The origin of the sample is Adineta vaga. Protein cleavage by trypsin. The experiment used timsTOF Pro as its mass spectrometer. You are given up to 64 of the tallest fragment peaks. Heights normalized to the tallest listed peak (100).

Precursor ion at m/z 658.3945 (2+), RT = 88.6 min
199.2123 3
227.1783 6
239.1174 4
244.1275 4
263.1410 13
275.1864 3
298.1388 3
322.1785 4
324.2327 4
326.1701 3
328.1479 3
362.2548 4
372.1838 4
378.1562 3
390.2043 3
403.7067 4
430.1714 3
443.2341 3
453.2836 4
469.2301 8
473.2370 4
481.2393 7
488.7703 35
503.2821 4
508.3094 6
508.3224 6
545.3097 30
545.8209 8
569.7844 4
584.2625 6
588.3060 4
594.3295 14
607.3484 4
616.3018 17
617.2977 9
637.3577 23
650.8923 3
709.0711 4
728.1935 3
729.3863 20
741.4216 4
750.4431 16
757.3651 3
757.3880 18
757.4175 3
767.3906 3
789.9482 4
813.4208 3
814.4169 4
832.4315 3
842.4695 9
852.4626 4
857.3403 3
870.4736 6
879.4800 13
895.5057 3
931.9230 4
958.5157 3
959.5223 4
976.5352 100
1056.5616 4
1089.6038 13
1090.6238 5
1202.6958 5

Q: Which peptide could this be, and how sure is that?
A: LLLPEIEFLTK
Confidence in the match: 0.99

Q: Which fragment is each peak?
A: 227.1783 b2, 390.2043 internal IEF, 469.2301 internal PEIE, 488.7703 y8²⁺, 503.2821 internal IEFL, 508.3094 y4, 545.3097 y9²⁺, 637.3577 y5, 750.4431 y6, 879.4800 y7, 958.5157 y8-H2O, 959.5223 y8-NH3, 976.5352 y8, 1089.6038 y9, 1202.6958 y10

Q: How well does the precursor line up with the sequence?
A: Referenced to the computed m/z of 658.3972, the error is -4.1 ppm.